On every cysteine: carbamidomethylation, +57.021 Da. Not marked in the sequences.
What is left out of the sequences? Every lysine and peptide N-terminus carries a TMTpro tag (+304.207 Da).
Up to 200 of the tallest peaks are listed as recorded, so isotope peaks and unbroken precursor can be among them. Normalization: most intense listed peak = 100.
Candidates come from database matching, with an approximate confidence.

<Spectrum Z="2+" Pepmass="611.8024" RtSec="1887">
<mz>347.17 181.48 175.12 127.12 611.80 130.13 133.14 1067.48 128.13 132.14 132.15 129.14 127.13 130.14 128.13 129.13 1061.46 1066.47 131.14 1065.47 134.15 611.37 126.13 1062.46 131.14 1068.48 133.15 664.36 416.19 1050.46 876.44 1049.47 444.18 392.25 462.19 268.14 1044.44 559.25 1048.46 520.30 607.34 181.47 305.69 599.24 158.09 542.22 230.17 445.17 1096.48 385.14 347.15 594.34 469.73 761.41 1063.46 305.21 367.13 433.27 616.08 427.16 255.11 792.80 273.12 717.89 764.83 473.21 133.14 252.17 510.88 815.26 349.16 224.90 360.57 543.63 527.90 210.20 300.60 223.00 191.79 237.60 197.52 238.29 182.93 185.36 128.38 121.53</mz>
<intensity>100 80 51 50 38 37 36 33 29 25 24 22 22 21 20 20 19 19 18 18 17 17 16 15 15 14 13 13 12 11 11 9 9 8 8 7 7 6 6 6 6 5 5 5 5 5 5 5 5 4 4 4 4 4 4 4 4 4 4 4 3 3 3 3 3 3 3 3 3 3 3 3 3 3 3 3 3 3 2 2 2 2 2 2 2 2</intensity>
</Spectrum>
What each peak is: y1 = 175.12, y3 = 347.17, y4 = 462.19, y5 = 559.25, b1 = 392.25, b2 = 520.30, b3 = 607.34, b4 = 664.36, b5 = 761.41, b6 = 876.44, y1-NH3 = 158.09, y2-NH3 = 273.12, y4-H2O = 444.18, y4-NH3 = 445.17, y5-NH3 = 542.22, y6-NH3 = 599.24, precursor^2+ = 611.80, int PN(+0.98)GD = 385.14, tag ion = 305.21, reporter ion = 126.13, reporter ion = 127.12, reporter ion = 127.13, reporter ion = 128.13, reporter ion = 128.13, reporter ion = 129.13, reporter ion = 129.14, reporter ion = 130.13, reporter ion = 130.14, reporter ion = 131.14, reporter ion = 131.14, reporter ion = 132.14, reporter ion = 132.15, reporter ion = 133.14, reporter ion = 133.14, reporter ion = 133.15, reporter ion = 134.15
Possible peptides: {"SQSGPN(+0.98)GDR": "99%"}
Error: -0.6 ppm
Share of listed intensity explained: 64%
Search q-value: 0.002
Taxon: Mus musculus
Measured neutral mass: 1221.590 Da
Order not fixed by the main ion series: G7-D8

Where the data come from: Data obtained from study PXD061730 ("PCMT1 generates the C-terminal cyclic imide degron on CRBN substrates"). Species in the dataset: Homo sapiens and Mus musculus. Experimental condition: run type: fraction series; material: hippocampus; tmt channels: wild type and Crbn knockout mice (4 each); fraction: 4. Digested with trypsin. Acquired on Orbitrap Eclipse with HCD.